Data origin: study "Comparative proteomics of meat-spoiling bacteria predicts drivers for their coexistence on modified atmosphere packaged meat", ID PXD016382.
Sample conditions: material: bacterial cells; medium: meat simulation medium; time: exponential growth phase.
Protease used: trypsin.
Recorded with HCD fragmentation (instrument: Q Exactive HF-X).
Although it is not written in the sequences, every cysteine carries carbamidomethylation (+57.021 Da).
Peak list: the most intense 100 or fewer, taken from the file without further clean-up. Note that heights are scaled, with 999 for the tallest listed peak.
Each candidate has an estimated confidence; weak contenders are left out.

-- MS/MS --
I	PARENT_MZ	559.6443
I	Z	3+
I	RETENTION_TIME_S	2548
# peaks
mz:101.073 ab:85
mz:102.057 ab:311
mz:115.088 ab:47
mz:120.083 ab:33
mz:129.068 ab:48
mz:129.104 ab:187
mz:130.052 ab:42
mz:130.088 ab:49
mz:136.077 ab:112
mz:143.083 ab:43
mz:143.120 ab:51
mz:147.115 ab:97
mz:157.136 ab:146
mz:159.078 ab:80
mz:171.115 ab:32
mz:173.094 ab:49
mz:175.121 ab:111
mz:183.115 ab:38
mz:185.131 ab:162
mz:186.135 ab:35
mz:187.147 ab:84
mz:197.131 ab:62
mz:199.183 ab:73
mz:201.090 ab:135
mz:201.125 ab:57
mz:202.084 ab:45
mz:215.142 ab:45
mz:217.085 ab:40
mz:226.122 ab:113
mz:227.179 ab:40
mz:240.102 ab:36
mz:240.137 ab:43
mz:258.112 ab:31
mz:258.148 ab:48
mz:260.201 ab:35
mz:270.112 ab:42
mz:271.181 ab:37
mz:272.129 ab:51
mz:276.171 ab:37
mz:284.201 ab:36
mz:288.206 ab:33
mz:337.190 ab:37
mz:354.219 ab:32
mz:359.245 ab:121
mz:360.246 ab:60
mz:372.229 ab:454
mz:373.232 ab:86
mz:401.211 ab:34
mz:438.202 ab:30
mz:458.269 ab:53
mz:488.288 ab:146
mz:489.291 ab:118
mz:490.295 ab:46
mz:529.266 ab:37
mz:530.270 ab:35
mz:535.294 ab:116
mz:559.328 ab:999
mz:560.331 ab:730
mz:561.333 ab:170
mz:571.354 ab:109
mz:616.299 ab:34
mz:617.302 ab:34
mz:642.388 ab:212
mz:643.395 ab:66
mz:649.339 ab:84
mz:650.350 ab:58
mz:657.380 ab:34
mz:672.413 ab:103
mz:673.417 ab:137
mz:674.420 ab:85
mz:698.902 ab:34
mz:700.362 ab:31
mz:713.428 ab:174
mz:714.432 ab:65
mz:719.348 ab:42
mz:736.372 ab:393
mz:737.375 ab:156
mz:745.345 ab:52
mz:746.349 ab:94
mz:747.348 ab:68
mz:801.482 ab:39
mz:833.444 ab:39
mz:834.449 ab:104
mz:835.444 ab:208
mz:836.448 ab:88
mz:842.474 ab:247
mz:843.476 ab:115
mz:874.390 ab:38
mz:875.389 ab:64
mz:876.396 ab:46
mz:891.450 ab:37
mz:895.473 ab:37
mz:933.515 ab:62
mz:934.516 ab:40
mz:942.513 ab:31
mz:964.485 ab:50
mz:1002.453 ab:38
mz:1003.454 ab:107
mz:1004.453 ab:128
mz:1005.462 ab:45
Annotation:
mz,ion
101.073,imm Q
102.057,imm E
129.104,y1-H2O
130.088,y1-NH3
136.077,imm Y
147.115,y1
258.148,y2-NH3
272.129,internal AAE
354.219,y3-H2O
372.229,y3
373.232,y3 M+1
401.211,internal SELA
458.269,b4
535.294,y4
571.354,b5
642.388,b6
643.395,b6 M+1
649.339,y5
713.428,b7
714.432,b7 M+1
719.348,y6-NH3
736.372,y6
737.375,y6 M+1
835.444,y7
836.448,y7 M+1
842.474,b8
843.476,b8 M+1
964.485,y8
Best candidate: KLSELAAEVSNYPQK
Chance of being right: 90%
Modifications: none
Share of listed intensity explained: 38%
Bonds covered: 10 of 14
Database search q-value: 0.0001
Species: Carnobacterium maltaromaticum
Observed mass: 1675.911 Da
Order not fixed by the main ion series: K1-E4, P13-Q14
Looks chimeric with: KAAEESEEQIAEALR [z=3] - y1 175.121, b3 271.181, y2 288.206, y3 359.245, y4 488.288, b5 529.266, y5 559.328, b6 616.299, y6 672.413, b7 745.345, b8 874.390, b9 1002.453